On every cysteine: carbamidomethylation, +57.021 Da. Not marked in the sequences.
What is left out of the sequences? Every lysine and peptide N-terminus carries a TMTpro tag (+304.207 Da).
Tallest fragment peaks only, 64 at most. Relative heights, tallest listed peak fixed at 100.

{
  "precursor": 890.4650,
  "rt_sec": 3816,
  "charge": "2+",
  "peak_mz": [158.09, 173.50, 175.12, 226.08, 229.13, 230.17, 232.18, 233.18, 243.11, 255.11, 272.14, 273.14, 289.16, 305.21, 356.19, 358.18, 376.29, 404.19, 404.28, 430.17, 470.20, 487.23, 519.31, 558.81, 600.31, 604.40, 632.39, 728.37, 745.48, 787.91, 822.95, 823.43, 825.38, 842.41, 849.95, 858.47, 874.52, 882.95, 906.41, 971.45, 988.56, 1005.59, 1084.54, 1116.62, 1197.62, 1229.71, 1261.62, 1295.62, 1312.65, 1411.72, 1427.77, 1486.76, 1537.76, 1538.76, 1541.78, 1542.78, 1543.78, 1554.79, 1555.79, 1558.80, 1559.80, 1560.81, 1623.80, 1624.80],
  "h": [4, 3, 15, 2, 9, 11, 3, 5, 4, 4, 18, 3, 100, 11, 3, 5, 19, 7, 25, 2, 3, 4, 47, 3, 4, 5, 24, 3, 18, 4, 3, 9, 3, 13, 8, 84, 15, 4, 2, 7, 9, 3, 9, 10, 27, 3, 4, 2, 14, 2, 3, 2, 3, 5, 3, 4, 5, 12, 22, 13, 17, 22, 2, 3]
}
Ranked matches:
  VDILENQLM[Oxidation]DNR (prob. 99%)
Mods: oxidation on M9 | Theoretical neutral mass: 1778.9157 Da | Intensity explained: 71% | Neutral mass: 1778.915 Da
Assigned peaks: 175.12 y(1), 289.16 y(2), 404.19 y(3), 906.41 y(7), 1261.62 y(10), 404.28 b(1), 519.31 b(2), 632.39 b(3), 745.48 b(4), 874.52 b(5), 988.56 b(6), 1116.62 b(7), 1229.71 b(8), 158.09 y(1)-NH3, 272.14 y(2)-NH3, 487.23 y(4)-CH4SO, 600.31 y(5)-CH4SO, 728.37 y(6)-CH4SO, 842.41 y(7)-CH4SO, 971.45 y(8)-CH4SO, 1084.54 y(9)-CH4SO, 1197.62 y(10)-CH4SO, 1312.65 y(11)-CH4SO, 1427.77 b(10)-CH4SO, 376.29 a(1), 604.40 a(3), 858.47 parent-CH4SO²⁺, 243.11 internal-NQ, 356.19 internal-NQL, 305.21 cleaved tag

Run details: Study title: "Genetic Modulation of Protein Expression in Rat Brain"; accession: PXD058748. The sample comes from Rattus norvegicus. Recorded for this sample: material: whole brain. The protease here was trypsin. Instrument: Orbitrap Fusion (fragmentation by HCD).